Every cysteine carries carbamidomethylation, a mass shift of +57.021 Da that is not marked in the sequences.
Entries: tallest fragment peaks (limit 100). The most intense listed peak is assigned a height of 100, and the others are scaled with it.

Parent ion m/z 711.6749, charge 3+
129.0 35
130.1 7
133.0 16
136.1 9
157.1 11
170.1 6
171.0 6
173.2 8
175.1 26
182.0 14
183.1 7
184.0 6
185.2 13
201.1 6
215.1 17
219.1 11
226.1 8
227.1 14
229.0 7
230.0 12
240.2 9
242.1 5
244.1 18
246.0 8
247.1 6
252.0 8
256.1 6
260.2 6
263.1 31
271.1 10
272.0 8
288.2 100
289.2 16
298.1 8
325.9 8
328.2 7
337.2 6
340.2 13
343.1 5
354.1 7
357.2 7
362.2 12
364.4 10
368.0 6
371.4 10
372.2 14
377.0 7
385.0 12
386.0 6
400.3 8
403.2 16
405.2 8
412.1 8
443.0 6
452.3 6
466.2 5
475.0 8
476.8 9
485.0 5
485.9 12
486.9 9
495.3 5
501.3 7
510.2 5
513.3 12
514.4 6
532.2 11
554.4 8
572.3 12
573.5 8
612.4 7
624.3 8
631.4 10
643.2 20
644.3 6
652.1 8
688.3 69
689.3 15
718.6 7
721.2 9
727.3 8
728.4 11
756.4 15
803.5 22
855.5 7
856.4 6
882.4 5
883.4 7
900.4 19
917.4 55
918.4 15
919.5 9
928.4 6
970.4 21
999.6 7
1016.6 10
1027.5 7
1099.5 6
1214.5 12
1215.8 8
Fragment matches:
157.1 y1-H2O
175.1 y1
226.1 b2-H2O
244.1 b2
271.1 y2-NH3
288.2 y2
354.1 b3-H2O
372.2 b3
403.2 y3
476.8 b9-H2O 2+
485.9 b9 2+
501.3 b4
532.2 y4
572.3 b5
631.4 y5 or y11-NH3 2+
643.2 b6
644.3 b6 M+1
688.3 y6
728.4 a7
756.4 b7
803.5 y7
855.5 b8
917.4 y8
918.4 y8 M+1
970.4 b9
1016.6 y9
1099.5 b10-H2O
Peptide candidates:
* DQKEAALVDM[Oxidation]VNDGVEDLR | 0.99
Modified residues: oxidation on M10
Monoisotopic mass: 2132.0056 Da
Share of listed intensity explained: 44%
Backbone bonds with an ion: 16 of 18
Precursor neutral mass: 2132.003 Da

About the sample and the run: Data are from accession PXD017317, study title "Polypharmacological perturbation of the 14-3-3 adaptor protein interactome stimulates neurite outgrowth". Sampled organism(s): Rattus norvegicus. Conditions of this sample: material: cortical neuron lysate; time: 7 days in vitro; extract: GST-14-3-3 epsilon pull-down. The sample was digested using trypsin. The instrument used was Orbitrap Fusion. Fragments were measured at unit resolution, so match them within 0.5 m/z.